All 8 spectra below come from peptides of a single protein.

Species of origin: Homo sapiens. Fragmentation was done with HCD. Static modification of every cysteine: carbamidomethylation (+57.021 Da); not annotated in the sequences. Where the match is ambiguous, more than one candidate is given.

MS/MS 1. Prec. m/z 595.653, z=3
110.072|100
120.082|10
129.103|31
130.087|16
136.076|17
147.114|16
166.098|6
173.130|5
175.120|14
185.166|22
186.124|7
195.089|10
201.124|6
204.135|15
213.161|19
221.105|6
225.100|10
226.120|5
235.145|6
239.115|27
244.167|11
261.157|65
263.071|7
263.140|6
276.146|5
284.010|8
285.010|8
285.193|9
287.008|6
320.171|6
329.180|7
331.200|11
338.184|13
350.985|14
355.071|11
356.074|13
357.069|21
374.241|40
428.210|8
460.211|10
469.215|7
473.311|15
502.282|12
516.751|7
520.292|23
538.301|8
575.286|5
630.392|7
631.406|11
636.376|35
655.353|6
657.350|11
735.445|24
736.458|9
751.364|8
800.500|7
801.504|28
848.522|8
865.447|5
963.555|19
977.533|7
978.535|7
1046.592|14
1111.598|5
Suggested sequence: HTVLSHM(+15.99)DLVYVIGGK, probability 99%
Matched peaks:
110.072  imm(H)
129.103  y1-H2O
130.087  y1-NH3
136.076  imm(Y)
147.114  y1
173.130  internal-TV-CO
185.166  internal-VL-CO
186.124  y2-H2O
201.124  internal-TV
204.135  y2
213.161  internal-VL
221.105  b2-H2O
225.100  internal-SH
235.145  internal-VY-CO
239.115  b2
261.157  y3
263.071  internal-M(+15.99)D
263.140  internal-VY
320.171  b3-H2O
329.180  b6-H2O++
338.184  b3
374.241  y4
460.211  b8-H2O++
469.215  b8++
473.311  y5
516.751  b9-H2O++
520.292  b5-H2O
538.301  b5
636.376  y6
657.350  b6-H2O
735.445  y7
848.522  y8
963.555  y9
1046.592  y10-CH4SO

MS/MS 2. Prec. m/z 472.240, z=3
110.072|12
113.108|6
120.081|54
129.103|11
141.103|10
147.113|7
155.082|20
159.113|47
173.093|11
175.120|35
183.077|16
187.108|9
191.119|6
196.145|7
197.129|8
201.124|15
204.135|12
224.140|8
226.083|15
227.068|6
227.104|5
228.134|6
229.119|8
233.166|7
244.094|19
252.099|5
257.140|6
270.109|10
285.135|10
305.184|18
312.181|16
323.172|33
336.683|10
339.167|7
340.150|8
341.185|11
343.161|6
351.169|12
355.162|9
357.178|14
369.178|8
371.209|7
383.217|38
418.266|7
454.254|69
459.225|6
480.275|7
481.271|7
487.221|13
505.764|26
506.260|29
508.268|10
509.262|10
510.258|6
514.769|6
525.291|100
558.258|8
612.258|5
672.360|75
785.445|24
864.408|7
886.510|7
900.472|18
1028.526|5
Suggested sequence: EASVQDLFAAAHR, probability 99%
Matched peaks:
110.072  imm(H)
120.081  imm(F)
159.113  internal-SV-CO
173.093  a2
175.120  y1
183.077  b2-H2O
187.108  internal-SV
201.124  internal-DL-CO
228.134  internal-VQ
229.119  internal-DL
244.094  internal-QD
270.109  b3-H2O
312.181  y2
336.683  y6++
343.161  internal-VQD
357.178  internal-QDL
369.178  b4-H2O
383.217  y3
454.254  y4
505.764  y9-H2O++
506.260  y9-NH3++
508.268  y5-NH3
514.769  y9++
525.291  y5
672.360  y6
785.445  y7
900.472  y8
1028.526  y9

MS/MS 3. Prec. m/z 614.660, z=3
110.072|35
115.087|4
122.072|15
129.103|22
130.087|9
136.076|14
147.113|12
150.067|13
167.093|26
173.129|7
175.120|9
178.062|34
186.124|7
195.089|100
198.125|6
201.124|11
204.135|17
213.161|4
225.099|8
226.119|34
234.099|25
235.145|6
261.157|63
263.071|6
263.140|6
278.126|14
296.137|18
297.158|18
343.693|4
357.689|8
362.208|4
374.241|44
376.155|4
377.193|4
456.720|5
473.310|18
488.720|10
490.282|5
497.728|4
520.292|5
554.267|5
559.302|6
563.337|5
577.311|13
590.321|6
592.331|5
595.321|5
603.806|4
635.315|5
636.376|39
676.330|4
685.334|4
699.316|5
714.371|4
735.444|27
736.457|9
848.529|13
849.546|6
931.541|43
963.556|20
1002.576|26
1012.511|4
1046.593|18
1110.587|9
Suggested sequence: GHTVLSHM(+15.99)DLVYVIGGK, probability 99%
Matched peaks:
110.072  imm(H)
129.103  y1-H2O
130.087  y1-NH3
136.076  imm(Y)
147.113  y1
167.093  a2
173.129  internal-TV-CO
186.124  y2-H2O
195.089  b2
201.124  internal-TV
204.135  y2
213.161  internal-VL
225.099  internal-SH
235.145  internal-VY-CO
261.157  y3
263.071  internal-M(+15.99)D
263.140  internal-VY
278.126  b3-H2O
296.137  b3
357.689  b7-H2O++
362.208  internal-VYV
374.241  y4
376.155  internal-M(+15.99)DL
377.193  b4-H2O
473.310  y5
488.720  b9-H2O++
490.282  b5-H2O
497.728  b9++
554.267  b10++
577.311  b6-H2O
595.321  b6
603.806  b11++
636.376  y6
676.330  b12-H2O++
685.334  b12++
714.371  b7-H2O
735.444  y7
848.529  y8
963.556  y9
1046.593  y10-CH4SO
1110.587  y10

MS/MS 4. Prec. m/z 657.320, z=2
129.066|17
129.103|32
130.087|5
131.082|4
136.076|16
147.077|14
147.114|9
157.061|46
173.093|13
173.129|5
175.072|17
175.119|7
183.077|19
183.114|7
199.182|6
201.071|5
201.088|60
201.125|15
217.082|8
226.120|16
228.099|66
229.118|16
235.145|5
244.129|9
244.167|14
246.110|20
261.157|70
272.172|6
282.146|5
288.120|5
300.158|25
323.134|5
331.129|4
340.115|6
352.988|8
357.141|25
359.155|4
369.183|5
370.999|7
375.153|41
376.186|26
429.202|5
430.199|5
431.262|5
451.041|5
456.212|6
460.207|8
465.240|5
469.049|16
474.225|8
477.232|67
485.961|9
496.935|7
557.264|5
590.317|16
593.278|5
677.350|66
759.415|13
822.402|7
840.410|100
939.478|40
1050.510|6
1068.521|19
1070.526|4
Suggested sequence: SSAEVYSITDNK, probability 99%
Matched peaks:
129.103  y1-H2O
130.087  y1-NH3
136.076  imm(Y)
147.077  a2
147.114  y1
157.061  b2-H2O
173.093  internal-AE-CO
173.129  internal-SI-CO
175.072  b2
183.077  internal-AE-H2O
183.114  internal-SI-H2O
201.088  internal-AE
201.125  internal-SI
217.082  internal-TD
228.099  b3-H2O
229.118  internal-EV
244.129  y2-NH3
246.110  b3
261.157  y2
282.146  internal-AEV-H2O
288.120  internal-SAE
300.158  internal-AEV
331.129  internal-TDN
357.141  b4-H2O
359.155  y3-NH3
375.153  b4
376.186  y3
456.212  b5-H2O
460.207  y4-NH3
465.240  internal-YSIT
474.225  b5
477.232  y4
590.317  y5
677.350  y6
822.402  y7-H2O
840.410  y7
939.478  y8
1050.510  y9-H2O
1068.521  y9

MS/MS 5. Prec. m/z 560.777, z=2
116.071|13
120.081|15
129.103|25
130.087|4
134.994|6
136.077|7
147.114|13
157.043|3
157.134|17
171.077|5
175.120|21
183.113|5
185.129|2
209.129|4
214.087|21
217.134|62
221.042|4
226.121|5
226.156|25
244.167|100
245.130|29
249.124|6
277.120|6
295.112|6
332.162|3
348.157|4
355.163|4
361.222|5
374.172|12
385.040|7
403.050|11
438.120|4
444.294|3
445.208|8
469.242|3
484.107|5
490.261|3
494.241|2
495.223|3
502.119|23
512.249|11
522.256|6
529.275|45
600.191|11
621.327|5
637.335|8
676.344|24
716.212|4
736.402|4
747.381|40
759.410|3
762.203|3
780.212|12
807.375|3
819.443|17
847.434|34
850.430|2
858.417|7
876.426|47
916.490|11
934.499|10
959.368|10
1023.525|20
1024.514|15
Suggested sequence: PFEAFPQER, probability 99%
Matched peaks:
120.081  imm(F)
175.120  y1
217.134  a2
245.130  b2
348.157  internal-FEA
355.163  internal-PQE
374.172  b3
445.208  b4
495.223  internal-FEAF
512.249  y8++
529.275  y4
676.344  y5
747.381  y6
858.417  y7-H2O
876.426  y7
Likely also present: ALPTVFESVR, 2+, precursor 559.82. Ions: b2 185.129, y3 361.222, y4 490.261, y5 637.335, y6 736.402, y8 934.499

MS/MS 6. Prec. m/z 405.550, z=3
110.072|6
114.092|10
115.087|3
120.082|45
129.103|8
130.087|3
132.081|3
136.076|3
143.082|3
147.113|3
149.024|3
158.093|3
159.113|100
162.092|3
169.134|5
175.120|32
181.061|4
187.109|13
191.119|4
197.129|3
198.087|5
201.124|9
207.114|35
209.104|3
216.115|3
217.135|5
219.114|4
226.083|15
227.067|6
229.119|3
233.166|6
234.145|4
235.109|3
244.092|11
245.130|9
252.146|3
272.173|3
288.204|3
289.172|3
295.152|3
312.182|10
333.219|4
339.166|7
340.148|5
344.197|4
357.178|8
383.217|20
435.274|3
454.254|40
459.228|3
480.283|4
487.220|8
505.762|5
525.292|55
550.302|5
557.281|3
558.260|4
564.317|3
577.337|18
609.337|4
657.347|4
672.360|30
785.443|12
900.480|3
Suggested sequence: SVQDLFAAAHR, probability 99%
Matched peaks:
110.072  imm(H)
115.087  internal-AA-CO
120.082  imm(F)
143.082  internal-AA
158.093  y1-NH3
159.113  a2
175.120  y1
187.109  b2
191.119  internal-FA-CO
201.124  internal-DL-CO
209.104  internal-AH
219.114  internal-FA
229.119  internal-DL
244.092  internal-QD
295.152  y2-NH3
312.182  y2
357.178  internal-QDL
383.217  y3
454.254  y4
505.762  y9-H2O++
525.292  y5
672.360  y6
785.443  y7
900.480  y8

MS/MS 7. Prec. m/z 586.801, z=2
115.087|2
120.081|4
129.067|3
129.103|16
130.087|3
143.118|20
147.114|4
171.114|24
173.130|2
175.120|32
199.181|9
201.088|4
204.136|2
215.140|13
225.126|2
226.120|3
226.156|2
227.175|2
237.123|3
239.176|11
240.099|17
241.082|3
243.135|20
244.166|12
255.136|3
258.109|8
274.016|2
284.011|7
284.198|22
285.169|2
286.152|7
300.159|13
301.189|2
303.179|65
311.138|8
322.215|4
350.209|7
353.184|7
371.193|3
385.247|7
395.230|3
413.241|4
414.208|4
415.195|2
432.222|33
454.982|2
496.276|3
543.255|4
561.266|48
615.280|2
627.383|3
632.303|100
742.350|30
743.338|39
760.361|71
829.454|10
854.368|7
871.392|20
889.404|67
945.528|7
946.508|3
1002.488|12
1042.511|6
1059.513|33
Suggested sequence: LGLEQAEEQR, probability 99%
Matched peaks:
143.118  a2
171.114  b2
175.120  y1
201.088  internal-AE
215.140  internal-LE-CO
225.126  internal-LE-H2O
240.099  internal-EQ-H2O
243.135  internal-LE
258.109  internal-EQ
284.198  b3
285.169  y2-H2O
286.152  y2-NH3
300.159  internal-GLE
303.179  y2
353.184  internal-LEQ-H2O
371.193  internal-LEQ
385.247  a4
395.230  b4-H2O
413.241  b4
414.208  y3-H2O
415.195  y3-NH3
432.222  y3
543.255  y4-H2O
561.266  y4
615.280  y5-NH3
632.303  y5
742.350  y6-H2O
743.338  y6-NH3
760.361  y6
871.392  y7-H2O
889.404  y7
1002.488  y8
1059.513  y9

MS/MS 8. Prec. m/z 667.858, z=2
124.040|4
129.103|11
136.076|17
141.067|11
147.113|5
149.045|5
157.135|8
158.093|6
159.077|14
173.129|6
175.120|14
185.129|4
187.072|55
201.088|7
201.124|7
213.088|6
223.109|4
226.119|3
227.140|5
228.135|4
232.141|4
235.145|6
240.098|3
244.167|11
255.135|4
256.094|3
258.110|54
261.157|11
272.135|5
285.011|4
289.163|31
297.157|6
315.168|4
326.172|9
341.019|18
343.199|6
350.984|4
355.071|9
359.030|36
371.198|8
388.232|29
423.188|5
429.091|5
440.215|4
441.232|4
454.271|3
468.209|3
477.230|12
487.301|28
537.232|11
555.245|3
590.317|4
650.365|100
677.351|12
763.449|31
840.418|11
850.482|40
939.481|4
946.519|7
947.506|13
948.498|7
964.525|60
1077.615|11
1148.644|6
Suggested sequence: GEALNSIYVVGGR, probability 99%
Matched peaks:
136.076  imm(Y)
157.135  internal-AL-CO
158.093  y1-NH3
159.077  a2
175.120  y1
185.129  internal-AL
187.072  b2
201.088  internal-EA
228.135  internal-LN
232.141  y2
240.098  b3-H2O
258.110  b3
272.135  y3-NH3
289.163  y3
297.157  internal-LNS-H2O
315.168  internal-LNS
343.199  a4
371.198  b4
388.232  y4
468.209  b5-NH3
487.301  y5
555.245  b6-NH3
650.365  y6
763.449  y7
850.482  y8
946.519  y9-H2O
947.506  y9-NH3
964.525  y9
1077.615  y10
1148.644  y11
Likely also present: VTDTGLTSSAEVYSITDNK, 3+, precursor 667.66. Ions: y1 147.113, b2 201.124, y2 261.157, y4 477.230, y5 590.317, y6 677.351, y7 840.418, y8 939.481

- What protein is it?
  Kelch-like protein 40 (KLHL40, Q2TBA0).

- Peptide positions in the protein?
  LGLEQAEEQR (3-12), EASVQDLFAAAHR (98-110), SVQDLFAAAHR (100-110), GEALNSIYVVGGR (408-420), GHTVLSHMDLVYVIGGK (454-470), HTVLSHMDLVYVIGGK (455-470), SSAEVYSITDNK (525-536), PFEAFPQER (539-547).

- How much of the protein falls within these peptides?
  Coverage 12% (74/621 residues).